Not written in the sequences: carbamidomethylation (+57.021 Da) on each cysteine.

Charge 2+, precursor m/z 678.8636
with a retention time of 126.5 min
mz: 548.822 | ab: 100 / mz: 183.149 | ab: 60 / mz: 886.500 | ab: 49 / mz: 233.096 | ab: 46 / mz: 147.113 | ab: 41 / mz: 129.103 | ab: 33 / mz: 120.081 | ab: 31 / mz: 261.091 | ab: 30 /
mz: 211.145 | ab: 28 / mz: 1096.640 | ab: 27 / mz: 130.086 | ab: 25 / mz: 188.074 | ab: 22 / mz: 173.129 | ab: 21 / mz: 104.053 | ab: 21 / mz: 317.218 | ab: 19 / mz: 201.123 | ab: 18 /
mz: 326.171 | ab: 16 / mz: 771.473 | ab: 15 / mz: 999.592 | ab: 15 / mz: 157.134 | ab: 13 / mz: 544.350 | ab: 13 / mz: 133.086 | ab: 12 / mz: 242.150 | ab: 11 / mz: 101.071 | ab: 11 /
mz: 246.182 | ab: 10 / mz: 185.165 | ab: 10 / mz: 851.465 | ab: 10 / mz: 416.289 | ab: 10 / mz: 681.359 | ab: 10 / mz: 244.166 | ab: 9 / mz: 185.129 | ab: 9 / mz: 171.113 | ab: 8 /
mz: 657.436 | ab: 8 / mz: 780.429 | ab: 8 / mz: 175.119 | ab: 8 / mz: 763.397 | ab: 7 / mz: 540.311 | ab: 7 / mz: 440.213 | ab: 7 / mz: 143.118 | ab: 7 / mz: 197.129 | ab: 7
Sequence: MEPLN(deam)NLQVAVK
Estimated confidence: 98%
Next best: none found
Modified residues: deamidation on N5; Elemental formula: C59H101N15O19S; Share of listed intensity explained: 77%; Neutral mass: 1355.713 Da
Explained peaks: 548.822 = y10²⁺, 183.149 = internal-PL-CO, 886.500 = y8, 233.096 = a2, 147.113 = y1, 129.103 = y1-H2O, 261.091 = b2, 211.145 = internal-PL, 1096.640 = y10, 130.086 = y1-NH3, 104.053 = imm(M), 317.218 = y3, 326.171 = internal-PLN(deam), 771.473 = y7, 999.592 = y9, 544.350 = y5, 242.150 = internal-LQ, 101.071 = imm(Q), 246.182 = y2, 416.289 = y4, 681.359 = internal-PLN(deam)NLQ, 171.113 = internal-VA, 657.436 = y6, 540.311 = y10-NH3²⁺, 440.213 = internal-PLN(deam)N, 143.118 = internal-VA-CO

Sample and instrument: Organism: Homo sapiens. Sample details: method: Q Exactive, LC-MS/MS. The proteins had been digested by trypsin. These are HCD spectra.